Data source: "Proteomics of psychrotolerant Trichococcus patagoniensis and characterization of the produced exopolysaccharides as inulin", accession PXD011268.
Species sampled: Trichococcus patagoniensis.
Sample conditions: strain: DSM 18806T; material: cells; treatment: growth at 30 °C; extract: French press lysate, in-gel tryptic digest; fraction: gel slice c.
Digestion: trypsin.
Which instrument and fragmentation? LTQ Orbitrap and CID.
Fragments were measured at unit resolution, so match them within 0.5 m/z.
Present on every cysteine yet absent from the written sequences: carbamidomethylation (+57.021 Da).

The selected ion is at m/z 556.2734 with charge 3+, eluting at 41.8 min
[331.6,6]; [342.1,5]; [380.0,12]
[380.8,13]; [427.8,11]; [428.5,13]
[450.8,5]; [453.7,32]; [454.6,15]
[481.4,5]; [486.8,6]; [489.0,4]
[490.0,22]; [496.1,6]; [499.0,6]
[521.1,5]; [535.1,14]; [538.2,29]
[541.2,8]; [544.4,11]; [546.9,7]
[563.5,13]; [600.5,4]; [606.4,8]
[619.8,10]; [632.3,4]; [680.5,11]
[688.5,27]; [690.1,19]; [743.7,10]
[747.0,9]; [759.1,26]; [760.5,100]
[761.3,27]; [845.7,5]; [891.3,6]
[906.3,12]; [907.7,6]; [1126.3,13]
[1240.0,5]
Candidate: M[Oxidation]QNGGWAFAM[Oxidation]IPAIK
Match probability: 99%
Mods: oxidation on M1 and oxidation on M10
Calculated mass: 1665.8007 Da
Mass error: -1.4 ppm
Bonds covered: 6 of 14
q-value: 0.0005
Protein: PTS system IID component (Man family) (C8U37_10883, A0A2T5IL09)
Protein positions: 36-50
Species: Trichococcus patagoniensis
Assignments: 380.0 y7++; 453.7 y8++; 489.0 y9++; 490.0 b9++; 541.2 y5+; 563.5 b10++; 690.1 b6+; 759.1 y7+; 760.5 y14++; 891.3 b8-NH3+; 906.3 y8+; 1126.3 b10+